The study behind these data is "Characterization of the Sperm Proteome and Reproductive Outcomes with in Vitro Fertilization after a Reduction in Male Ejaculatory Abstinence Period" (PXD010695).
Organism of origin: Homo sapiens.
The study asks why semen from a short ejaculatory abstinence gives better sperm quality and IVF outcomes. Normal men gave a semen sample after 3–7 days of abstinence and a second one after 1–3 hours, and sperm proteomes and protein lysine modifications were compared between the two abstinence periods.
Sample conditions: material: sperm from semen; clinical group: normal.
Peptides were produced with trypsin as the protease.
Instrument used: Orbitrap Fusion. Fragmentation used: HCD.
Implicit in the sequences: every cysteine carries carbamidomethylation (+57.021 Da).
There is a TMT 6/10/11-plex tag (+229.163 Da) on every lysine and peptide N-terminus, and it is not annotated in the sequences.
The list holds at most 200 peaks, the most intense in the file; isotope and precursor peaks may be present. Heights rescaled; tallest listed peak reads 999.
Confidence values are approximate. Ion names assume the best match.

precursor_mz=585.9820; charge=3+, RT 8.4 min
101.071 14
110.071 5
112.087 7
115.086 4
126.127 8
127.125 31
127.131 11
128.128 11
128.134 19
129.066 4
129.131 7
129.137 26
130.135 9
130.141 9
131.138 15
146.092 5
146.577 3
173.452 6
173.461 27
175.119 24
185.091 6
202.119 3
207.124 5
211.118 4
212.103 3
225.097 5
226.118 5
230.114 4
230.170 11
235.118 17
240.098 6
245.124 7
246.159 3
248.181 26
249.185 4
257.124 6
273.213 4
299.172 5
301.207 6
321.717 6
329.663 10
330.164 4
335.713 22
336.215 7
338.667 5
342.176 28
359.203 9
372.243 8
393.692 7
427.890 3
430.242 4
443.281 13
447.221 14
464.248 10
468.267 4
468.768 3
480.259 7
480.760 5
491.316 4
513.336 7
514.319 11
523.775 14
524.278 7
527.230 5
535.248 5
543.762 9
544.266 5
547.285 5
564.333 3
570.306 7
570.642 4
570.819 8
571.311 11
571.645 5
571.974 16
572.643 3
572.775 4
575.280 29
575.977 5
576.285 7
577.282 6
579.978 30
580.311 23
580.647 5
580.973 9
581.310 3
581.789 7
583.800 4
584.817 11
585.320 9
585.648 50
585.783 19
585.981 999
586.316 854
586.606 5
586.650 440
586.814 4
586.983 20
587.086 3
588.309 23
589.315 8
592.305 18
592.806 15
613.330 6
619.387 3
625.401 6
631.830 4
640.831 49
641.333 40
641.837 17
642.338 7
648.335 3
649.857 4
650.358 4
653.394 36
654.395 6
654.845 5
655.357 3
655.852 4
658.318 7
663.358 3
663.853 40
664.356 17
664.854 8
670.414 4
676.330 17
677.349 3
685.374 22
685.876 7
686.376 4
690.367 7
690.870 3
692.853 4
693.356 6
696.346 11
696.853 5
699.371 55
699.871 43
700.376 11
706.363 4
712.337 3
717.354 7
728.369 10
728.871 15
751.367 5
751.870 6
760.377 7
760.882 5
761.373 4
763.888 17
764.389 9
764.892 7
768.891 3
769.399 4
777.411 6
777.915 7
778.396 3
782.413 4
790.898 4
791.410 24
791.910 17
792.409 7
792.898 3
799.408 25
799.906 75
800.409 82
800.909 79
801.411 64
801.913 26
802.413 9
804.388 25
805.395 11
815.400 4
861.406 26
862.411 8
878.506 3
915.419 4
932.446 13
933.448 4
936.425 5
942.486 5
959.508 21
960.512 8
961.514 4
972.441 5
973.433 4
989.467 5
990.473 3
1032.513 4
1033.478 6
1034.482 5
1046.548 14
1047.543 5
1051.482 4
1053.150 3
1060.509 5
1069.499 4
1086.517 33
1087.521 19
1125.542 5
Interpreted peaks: 175.12 = y1, 359.20 = y3, 430.24 = y4, 588.31 = y6, 717.35 = y7, 804.39 = y8, 861.41 = y9, 989.47 = y10, 1086.52 = y11, 543.76 = y11++, 692.85 = y14++, 728.37 = y15++, 301.21 = b1, 372.24 = b2, 443.28 = b3, 514.32 = b4, 670.41 = b5, 335.71 = b5++, 613.33 = b11++, 663.85 = b12++, 699.37 = b13++, 791.41 = b15++, 245.12 = y2-NH3, 342.18 = y3-NH3, 393.69 = y8-H2O++, 972.44 = y10-NH3, 1069.50 = y11-NH3, 535.25 = y11-NH3++, 653.39 = b5-NH3, 878.51 = b7-NH3, 468.27 = b8-NH3++, 654.85 = b12-H2O++, 690.37 = b13-H2O++, 782.41 = b15-H2O++, 273.21 = a1, 579.98 = precursor-H2O+++, 585.98 = precursor+++, 212.10 = int GTA-H2O, 230.11 = int GTA, 101.07 = imm(Q), 112.09 = imm(R-NH3), 230.17 = tag ion, 126.13 = reporter ion, 127.13 = reporter ion, 127.13 = reporter ion, 128.13 = reporter ion, 128.13 = reporter ion, 129.13 = reporter ion, 129.14 = reporter ion, 130.14 = reporter ion, 130.14 = reporter ion, 131.14 = reporter ion, 336.22 = b5++ isotope, 468.77 = b8-NH3++ isotope, 544.27 = y11++ isotope, 580.31 = precursor-H2O+++ isotope, 580.65 = precursor-H2O+++ 2nd isotope, 586.32 = precursor+++ isotope, 586.65 = precursor+++ 2nd isotope, 586.98 = precursor+++ 3rd isotope, 589.32 = y6 isotope, 654.40 = b5-NH3 isotope, 664.36 = b12++ isotope, 664.85 = b12++ 2nd isotope, 690.87 = b13-H2O++ isotope, 693.36 = y14++ isotope, 699.87 = b13++ isotope, 700.38 = b13++ 2nd isotope, 728.87 = y15++ isotope, 791.91 = b15++ isotope, 792.41 = b15++ 2nd isotope, 805.40 = y8 isotope, 862.41 = y9 isotope, 990.47 = y10 isotope, 1087.52 = y11 isotope
Suggested sequence: AAAARPQGSEGTAPSR, 99%
Mods: only the fixed ones
Chemical formula: C69[13C]4H123N24[15N]O25
Monoisotopic mass: 1754.9226 Da
Explained intensity: 71%
Backbone bonds with an ion: 14 of 15
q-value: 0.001
Precursor neutral mass: 1754.924 Da